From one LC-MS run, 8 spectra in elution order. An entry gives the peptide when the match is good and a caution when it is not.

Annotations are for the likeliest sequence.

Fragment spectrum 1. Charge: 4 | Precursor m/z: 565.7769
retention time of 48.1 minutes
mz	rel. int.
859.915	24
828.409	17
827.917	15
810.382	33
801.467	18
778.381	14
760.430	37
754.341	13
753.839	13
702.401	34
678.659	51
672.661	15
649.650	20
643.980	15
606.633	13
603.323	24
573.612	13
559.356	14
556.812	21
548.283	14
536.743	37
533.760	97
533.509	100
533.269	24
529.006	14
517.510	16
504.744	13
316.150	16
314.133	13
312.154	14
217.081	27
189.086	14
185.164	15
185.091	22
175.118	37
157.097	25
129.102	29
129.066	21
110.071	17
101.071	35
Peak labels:
| m/z | ion |
|---|---|
| 101.071 | a2 |
| 110.071 | imm. H |
| 129.066 | b2 |
| 175.118 | y1 |
| 314.133 | int. PSE |
| 316.150 | int. SEV |
| 504.744 | y10-CH4SO 2+ |
| 533.269 | y5 |
| 533.509 | y19 4+ |
| 533.760 | y19 4+ M+1 |
| 536.743 | y10 2+ |
| 548.283 | int. LYRD |
| 573.612 | y15 3+ |
| 606.633 | y16 3+ |
| 649.650 | y17 3+ |
| 678.659 | y18 3+ |
| 753.839 | y13 2+ |
| 754.341 | y7-NH3 |
| 778.381 | y14-CH4SO 2+ |
| 810.382 | y14 2+ |
| 827.917 | y15-CH4SO 2+ |
| 859.915 | y15 2+ |
Putative peptide: GAPSEVVLYRDPM[Oxidation]GTHSAAER isolated at M+1 (fairly confident, 90%); GAPSEVVLYRDPMGTH[Oxidation]SAAER isolated at M+1 (doubtful, 5%)
Positional isomers that this scan does not fully resolve.
Modified residues: oxidation on M13
Molecular formula: C95H151N29O33S
Calculated monoisotopic mass: 2258.0750 Da
Bonds covered: 10 of 20

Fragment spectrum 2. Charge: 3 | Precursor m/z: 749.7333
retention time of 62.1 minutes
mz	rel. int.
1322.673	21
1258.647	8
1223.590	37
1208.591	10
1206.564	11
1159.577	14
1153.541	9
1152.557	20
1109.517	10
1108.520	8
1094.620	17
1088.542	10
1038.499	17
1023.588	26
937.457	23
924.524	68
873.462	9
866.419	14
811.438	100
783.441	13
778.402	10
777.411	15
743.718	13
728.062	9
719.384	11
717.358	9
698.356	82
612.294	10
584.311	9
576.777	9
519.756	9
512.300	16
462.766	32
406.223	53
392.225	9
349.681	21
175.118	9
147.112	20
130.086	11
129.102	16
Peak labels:
| m/z | ion |
|---|---|
| 129.102 | y1-H2O |
| 130.086 | y1-NH3 |
| 147.112 | y1 |
| 349.681 | b6 2+ |
| 406.223 | b7 2+ |
| 462.766 | b8 2+ |
| 512.300 | b9 2+ |
| 519.756 | y9 2+ |
| 576.777 | y10 2+ |
| 584.311 | b5 |
| 612.294 | y11 2+ |
| 698.356 | b6 |
| 719.384 | y6 |
| 728.062 | precursor-CH4SO 3+ |
| 743.718 | precursor-NH3 3+ |
| 783.441 | a7 |
| 811.438 | b7 |
| 866.419 | y7 |
| 873.462 | y8-CH4SO |
| 924.524 | b8 |
| 937.457 | y8 |
| 1023.588 | b9 |
| 1038.499 | y9 |
| 1094.620 | b10 |
| 1152.557 | y10 |
| 1206.564 | y11-NH3 |
| 1223.590 | y11 |
| 1322.673 | y12 |
Putative peptide: RIENANILVANTAM[Oxidation]DTDKIK isolated at M+1 (confident, 99%)
Modified residues: oxidation on M14
Molecular formula: C94H164N28O33S
Calculated monoisotopic mass: 2245.1736 Da
Bonds covered: 11 of 19

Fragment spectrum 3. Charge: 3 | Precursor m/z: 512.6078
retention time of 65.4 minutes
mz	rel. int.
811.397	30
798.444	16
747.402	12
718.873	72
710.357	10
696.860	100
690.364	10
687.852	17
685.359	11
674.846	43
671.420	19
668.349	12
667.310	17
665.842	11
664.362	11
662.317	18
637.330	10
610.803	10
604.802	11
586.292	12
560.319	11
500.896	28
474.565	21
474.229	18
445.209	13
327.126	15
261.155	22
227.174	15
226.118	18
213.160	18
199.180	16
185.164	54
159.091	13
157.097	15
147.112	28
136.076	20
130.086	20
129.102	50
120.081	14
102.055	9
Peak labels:
| m/z | ion |
|---|---|
| 102.055 | imm. E |
| 129.102 | a2 |
| 130.086 | y1-NH3 |
| 147.112 | y1 |
| 157.097 | b2 |
| 671.420 | y6 |
| 690.364 | y12 2+ |
| 710.357 | y13-NH3 2+ |
| 718.873 | y13 2+ |
Putative peptide: VGETVELVGLRPTK with a calcium ion in place of two protons (+37.947 Da) (unlocalised) (tentative, 40%); another sequence or form (tentative, 60%)

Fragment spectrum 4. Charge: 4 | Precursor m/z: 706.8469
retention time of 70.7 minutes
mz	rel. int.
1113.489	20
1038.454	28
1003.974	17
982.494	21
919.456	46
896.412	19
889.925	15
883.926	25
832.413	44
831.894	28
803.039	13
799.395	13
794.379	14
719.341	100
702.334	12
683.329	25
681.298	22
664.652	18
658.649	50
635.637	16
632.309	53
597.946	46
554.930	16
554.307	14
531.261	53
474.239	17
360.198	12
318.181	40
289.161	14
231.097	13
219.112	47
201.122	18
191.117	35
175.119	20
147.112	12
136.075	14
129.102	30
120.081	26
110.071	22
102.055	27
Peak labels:
| m/z | ion |
|---|---|
| 102.055 | imm. E |
| 110.071 | imm. H |
| 120.081 | imm. F |
| 175.119 | y1 |
| 191.117 | a2 |
| 201.122 | int. LS |
| 219.112 | b2 |
| 289.161 | y3 |
| 318.181 | b3 |
| 360.198 | y4 |
| 474.239 | y5 |
| 531.261 | y6 |
| 554.307 | b5 |
| 554.930 | b16 3+ |
| 597.946 | b17 3+ |
| 632.309 | y7 |
| 635.637 | b18 3+ |
| 664.652 | b19 3+ |
| 702.334 | precursor-NH3 4+ |
| 719.341 | y8 |
| 799.395 | y17 2+ |
| 803.039 | y24 3+ |
| 831.894 | b16 2+ |
| 896.412 | b17 2+ |
| 919.456 | y10 |
| 1113.489 | b10 |
Putative peptide: AFVVHEAEDDLGKGGHELSLSTGNAGGR isolated at M+1 (confident, 99%)
Modified residues: none
Molecular formula: C119H187N37O43
Calculated monoisotopic mass: 2822.3583 Da
Bonds covered: 17 of 27

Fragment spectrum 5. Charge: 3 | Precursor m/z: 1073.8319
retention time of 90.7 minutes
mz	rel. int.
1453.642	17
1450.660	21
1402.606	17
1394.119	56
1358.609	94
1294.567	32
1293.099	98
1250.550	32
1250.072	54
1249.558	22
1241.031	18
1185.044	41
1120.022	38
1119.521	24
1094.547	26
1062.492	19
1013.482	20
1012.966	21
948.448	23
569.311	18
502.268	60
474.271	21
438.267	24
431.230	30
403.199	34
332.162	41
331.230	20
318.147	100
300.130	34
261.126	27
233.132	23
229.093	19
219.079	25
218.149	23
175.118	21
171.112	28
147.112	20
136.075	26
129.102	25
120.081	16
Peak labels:
| m/z | ion |
|---|---|
| 129.102 | y1-H2O |
| 136.075 | imm. Y |
| 147.112 | y1 |
| 171.112 | b2 |
| 218.149 | y2 |
| 219.079 | int. AM[Oxidation] |
| 233.132 | int. M[Oxidation]L-CO |
| 261.126 | int. M[Oxidation]L |
| 300.130 | b3-H2O |
| 318.147 | b3 |
| 331.230 | y3 |
| 332.162 | int. AM[Oxidation]L |
| 403.199 | int. AM[Oxidation]LA |
| 431.230 | b4 |
| 438.267 | b5-CH4SO |
| 474.271 | a5 |
| 502.268 | b5 |
| 569.311 | b6-CH4SO |
| 948.448 | y16 2+ |
| 1012.966 | y17 2+ |
| 1062.492 | y18 2+ |
| 1094.547 | y9 |
| 1119.521 | y19 2+ |
| 1120.022 | y19 2+ M+1 |
| 1185.044 | y20 2+ |
| 1241.031 | b22-NH3 2+ |
| 1249.558 | b22 2+ |
| 1293.099 | y22 2+ |
| 1358.609 | y23 2+ |
| 1394.119 | y24 2+ |
| 1450.660 | y25 2+ |
| 1453.642 | y12 |
Putative peptide: VAM[Oxidation]LAMSEMNVESEIIEDDMRSPEYLAK isolated at M+2 (confident, 99%)
Modified residues: oxidation on M3
Molecular formula: C135H221N33O49S4
Calculated monoisotopic mass: 3216.4699 Da
Bonds covered: 16 of 27
Protein's organism: Marchantia polymorpha

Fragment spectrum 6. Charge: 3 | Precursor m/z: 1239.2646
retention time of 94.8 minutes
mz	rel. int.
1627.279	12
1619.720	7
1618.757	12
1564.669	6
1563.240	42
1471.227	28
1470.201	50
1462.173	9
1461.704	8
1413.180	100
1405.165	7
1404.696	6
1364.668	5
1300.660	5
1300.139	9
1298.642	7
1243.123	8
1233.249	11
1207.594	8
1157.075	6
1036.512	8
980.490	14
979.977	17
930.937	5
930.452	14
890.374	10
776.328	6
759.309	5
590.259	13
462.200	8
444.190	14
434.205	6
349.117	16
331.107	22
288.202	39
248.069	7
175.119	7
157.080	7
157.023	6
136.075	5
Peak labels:
| m/z | ion |
|---|---|
| 175.119 | y1 |
| 248.069 | b2 |
| 288.202 | y2 |
| 331.107 | b3-H2O |
| 349.117 | b3 |
| 434.205 | a4 |
| 444.190 | b4-H2O |
| 462.200 | b4 |
| 590.259 | b5 |
| 759.309 | b6-NH3 |
| 776.328 | b6 |
| 890.374 | b7 |
| 930.452 | y16 2+ |
| 979.977 | y17 2+ |
| 1036.512 | y18 2+ |
| 1157.075 | y20 2+ |
| 1207.594 | y21 2+ |
| 1233.249 | precursor-NH3 3+ |
| 1243.123 | y22 2+ |
| 1300.139 | y23 2+ |
| 1364.668 | y24 2+ |
| 1404.696 | y25-NH3 2+ |
| 1413.180 | y25 2+ |
| 1461.704 | y26-NH3 2+ |
| 1470.201 | y26 2+ |
| 1563.240 | y27 2+ |
| 1618.757 | y28-NH3 2+ |
| 1627.279 | y28 2+ |
Putative peptide: C[Carbamidomethyl]STLQWNPENATQLIVASDDDRSPSLQVWDLR isolated at M+1 (fairly confident, 90%)
Modified residues: carbamidomethylation on C1
Molecular formula: C159H248N46O55S
Calculated monoisotopic mass: 3713.7744 Da
Bonds covered: 16 of 31

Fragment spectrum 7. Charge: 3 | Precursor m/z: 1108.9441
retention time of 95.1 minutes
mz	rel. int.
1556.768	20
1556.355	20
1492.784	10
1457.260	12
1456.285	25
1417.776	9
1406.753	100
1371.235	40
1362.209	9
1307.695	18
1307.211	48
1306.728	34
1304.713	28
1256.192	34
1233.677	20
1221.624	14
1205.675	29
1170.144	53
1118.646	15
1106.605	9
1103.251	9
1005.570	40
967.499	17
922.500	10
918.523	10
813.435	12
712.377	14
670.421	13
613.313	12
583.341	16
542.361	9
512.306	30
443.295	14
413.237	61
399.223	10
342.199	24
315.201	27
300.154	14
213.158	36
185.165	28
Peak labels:
| m/z | ion |
|---|---|
| 185.165 | a2 |
| 213.158 | b2 |
| 300.154 | int. EAV |
| 315.201 | y3 |
| 342.199 | b3 |
| 413.237 | b4 |
| 443.295 | y4 |
| 512.306 | b5 |
| 542.361 | y5 |
| 583.341 | b6 |
| 670.421 | y7 |
| 712.377 | b7 |
| 813.435 | b8 |
| 918.523 | y9 |
| 967.499 | b10-H2O |
| 1005.570 | y10 |
| 1118.646 | y11 |
| 1170.144 | y22 2+ |
| 1205.675 | y23 2+ |
| 1233.677 | y12 |
| 1256.192 | y24 2+ |
| 1304.713 | y13 |
| 1306.728 | y25 2+ |
| 1362.209 | y26-H2O 2+ |
| 1371.235 | y26 2+ |
| 1406.753 | y27 2+ |
| 1417.776 | y14 |
| 1456.285 | y28 2+ |
Putative peptide: VLEAVAETTAPLRPTEDLLADISTFGAVKPAK isolated at M+1 (confident, 99%)
Modified residues: none
Molecular formula: C149H247N37O48
Calculated monoisotopic mass: 3322.8024 Da
Bonds covered: 19 of 31

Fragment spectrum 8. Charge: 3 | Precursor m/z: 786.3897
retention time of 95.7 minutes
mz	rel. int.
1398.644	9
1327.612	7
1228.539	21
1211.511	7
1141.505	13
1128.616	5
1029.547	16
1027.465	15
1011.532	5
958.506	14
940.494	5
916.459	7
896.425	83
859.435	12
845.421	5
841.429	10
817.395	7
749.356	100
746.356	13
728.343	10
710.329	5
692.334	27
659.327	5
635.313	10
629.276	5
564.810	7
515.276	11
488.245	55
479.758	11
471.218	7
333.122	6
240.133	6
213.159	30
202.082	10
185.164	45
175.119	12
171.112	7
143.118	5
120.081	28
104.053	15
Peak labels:
| m/z | ion |
|---|---|
| 104.053 | imm. M |
| 120.081 | imm. F |
| 143.118 | int. VA-CO |
| 171.112 | int. VA |
| 175.119 | y1 |
| 185.164 | a2 |
| 202.082 | int. SN |
| 213.159 | b2 |
| 333.122 | int. SNM |
| 471.218 | y4-NH3 |
| 488.245 | y4 |
| 635.313 | y5 |
| 659.327 | b6 |
| 692.334 | y6 |
| 728.343 | b7-H2O |
| 746.356 | b7 |
| 749.356 | y7 |
| 841.429 | b8-H2O |
| 859.435 | b8 |
| 896.425 | y8 |
| 940.494 | b9-H2O |
| 958.506 | b9 |
| 1011.532 | b10-H2O |
| 1027.465 | y9 |
| 1029.547 | b10 |
| 1128.616 | b11 |
| 1141.505 | y10 |
| 1211.511 | y11-NH3 |
| 1228.539 | y11 |
| 1327.612 | y12 |
| 1398.644 | y13 |
Putative peptide: IVSTEESLVAVSNMFGGFPSER isolated at M+1 (confident, 99%)
Modified residues: none
Molecular formula: C103H162N26O35S
Calculated monoisotopic mass: 2355.1417 Da
Bonds covered: 15 of 21
Protein's organism: Marchantia polymorpha

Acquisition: The analysed material came from Marchantia polymorpha. Experimental condition: run type: fraction series; material: thallus with rhizoids; pooled conditions: Tak-1, Tak-2, Mpfer-1, Mpmri-1; extract: strong cation exchange fractionation; fraction: SCX fraction 8. Peptides were produced with trypsin as the protease. Fragmentation was carried out by HCD, with Q Exactive Plus as the instrument.